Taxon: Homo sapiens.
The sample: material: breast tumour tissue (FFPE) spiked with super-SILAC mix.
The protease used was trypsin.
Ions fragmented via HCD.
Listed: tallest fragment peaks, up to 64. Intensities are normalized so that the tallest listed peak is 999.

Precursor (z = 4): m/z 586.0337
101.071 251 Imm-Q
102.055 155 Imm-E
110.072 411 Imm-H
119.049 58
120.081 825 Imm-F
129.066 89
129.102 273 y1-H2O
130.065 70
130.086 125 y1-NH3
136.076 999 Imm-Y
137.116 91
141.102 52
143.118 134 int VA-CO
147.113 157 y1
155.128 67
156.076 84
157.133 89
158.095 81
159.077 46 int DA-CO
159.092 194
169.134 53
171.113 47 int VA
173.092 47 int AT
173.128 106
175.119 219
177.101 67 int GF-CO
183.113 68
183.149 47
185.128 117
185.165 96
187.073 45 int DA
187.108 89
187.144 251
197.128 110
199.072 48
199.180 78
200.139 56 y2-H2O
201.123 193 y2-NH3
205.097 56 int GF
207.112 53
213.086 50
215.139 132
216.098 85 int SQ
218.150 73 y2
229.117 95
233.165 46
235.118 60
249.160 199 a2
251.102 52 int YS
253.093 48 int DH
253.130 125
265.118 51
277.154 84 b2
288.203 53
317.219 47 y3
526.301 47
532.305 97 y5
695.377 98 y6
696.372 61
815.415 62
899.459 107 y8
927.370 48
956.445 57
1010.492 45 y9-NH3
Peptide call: IYEDHDATQQLQGFYSQVAK
Confidence: probable
PTMs: none | Error: +1.5 ppm | Share of listed intensity explained: 61% | Bonds covered: 7 of 19 | Species: Homo sapiens